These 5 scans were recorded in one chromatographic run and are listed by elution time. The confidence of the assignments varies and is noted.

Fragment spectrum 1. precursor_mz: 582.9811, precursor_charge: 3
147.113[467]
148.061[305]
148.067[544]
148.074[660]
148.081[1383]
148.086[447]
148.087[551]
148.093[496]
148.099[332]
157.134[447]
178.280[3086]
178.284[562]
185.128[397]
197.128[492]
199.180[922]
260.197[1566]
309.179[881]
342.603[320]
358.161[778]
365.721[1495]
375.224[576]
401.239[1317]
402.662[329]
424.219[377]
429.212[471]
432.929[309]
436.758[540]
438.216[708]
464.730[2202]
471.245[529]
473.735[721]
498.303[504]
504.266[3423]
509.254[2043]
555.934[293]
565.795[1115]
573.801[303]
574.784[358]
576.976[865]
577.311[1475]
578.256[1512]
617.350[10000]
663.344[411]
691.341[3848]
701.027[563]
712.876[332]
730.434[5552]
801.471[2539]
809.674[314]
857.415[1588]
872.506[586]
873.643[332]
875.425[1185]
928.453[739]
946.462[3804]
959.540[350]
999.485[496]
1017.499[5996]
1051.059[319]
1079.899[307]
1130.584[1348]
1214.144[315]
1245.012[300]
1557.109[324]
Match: not identified

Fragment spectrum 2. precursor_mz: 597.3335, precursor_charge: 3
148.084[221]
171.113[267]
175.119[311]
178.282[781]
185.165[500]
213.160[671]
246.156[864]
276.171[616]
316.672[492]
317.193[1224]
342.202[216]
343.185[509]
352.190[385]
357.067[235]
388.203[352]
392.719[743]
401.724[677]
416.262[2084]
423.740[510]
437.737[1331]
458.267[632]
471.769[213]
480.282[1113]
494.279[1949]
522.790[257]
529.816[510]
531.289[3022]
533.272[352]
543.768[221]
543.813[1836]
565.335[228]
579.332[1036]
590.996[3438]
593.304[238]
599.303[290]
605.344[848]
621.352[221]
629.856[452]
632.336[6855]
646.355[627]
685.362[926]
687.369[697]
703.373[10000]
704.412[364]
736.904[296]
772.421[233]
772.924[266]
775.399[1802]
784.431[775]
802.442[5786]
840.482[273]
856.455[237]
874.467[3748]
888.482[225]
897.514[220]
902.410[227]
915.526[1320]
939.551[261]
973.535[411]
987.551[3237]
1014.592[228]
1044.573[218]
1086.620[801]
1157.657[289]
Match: unassigned

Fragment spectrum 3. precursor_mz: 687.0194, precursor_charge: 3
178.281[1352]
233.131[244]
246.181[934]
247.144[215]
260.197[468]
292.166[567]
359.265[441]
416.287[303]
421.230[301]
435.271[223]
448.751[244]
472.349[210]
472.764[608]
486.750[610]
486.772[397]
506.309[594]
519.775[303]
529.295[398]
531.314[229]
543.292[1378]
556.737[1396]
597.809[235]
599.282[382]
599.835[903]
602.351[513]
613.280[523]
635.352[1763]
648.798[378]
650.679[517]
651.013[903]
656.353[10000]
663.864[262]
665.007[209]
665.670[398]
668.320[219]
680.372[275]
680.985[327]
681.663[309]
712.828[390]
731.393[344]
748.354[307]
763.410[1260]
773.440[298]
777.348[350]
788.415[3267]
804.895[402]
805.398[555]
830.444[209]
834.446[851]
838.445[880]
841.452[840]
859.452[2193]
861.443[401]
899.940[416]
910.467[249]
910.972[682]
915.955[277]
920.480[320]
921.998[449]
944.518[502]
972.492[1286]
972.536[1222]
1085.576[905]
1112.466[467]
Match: no peptide assigned

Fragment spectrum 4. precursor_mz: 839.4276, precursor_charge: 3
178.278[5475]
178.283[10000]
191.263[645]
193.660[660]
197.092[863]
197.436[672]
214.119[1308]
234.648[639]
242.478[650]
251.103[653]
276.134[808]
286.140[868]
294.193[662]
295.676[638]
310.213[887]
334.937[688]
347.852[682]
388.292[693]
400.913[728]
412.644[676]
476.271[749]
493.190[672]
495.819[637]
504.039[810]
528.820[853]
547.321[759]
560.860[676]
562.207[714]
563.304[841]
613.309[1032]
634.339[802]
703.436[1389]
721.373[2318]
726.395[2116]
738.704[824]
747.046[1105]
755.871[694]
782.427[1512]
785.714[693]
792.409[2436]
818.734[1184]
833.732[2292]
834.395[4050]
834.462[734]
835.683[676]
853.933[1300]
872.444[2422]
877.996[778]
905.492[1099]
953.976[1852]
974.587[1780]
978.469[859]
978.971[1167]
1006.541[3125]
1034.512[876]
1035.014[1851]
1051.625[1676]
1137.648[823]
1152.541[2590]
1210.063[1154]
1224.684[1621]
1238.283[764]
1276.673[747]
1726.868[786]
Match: unknown

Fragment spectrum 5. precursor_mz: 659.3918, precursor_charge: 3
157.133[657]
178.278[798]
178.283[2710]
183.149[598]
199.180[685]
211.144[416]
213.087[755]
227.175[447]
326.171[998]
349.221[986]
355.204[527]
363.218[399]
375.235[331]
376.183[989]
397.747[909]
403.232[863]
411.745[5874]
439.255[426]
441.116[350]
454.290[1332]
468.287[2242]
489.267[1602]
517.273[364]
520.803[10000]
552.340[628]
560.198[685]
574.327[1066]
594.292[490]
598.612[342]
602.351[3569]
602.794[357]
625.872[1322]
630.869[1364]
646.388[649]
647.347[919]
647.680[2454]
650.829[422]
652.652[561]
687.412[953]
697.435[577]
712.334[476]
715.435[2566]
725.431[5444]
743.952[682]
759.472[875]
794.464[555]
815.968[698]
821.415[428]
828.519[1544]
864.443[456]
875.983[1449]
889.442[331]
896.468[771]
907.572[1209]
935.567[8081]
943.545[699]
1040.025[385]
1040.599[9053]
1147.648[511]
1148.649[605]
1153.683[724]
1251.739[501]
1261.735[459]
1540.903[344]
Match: none found

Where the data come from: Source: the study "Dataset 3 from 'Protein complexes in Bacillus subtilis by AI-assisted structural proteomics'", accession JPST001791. Sample: Bacillus subtilis subsp. subtilis str. 168. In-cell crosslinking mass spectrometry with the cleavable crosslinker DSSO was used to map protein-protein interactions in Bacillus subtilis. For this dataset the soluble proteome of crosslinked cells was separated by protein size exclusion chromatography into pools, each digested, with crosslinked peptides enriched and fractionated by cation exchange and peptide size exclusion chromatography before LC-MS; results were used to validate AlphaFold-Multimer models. Sample details: strain: 168; material: cells, soluble proteome; treatment: in-cell crosslinking with DSSO; extract: crosslinked peptides enriched by cation exchange and size exclusion chromatography. The peptides come from proteins digested with trypsin. Note that the instrument was Orbitrap Fusion Lumos.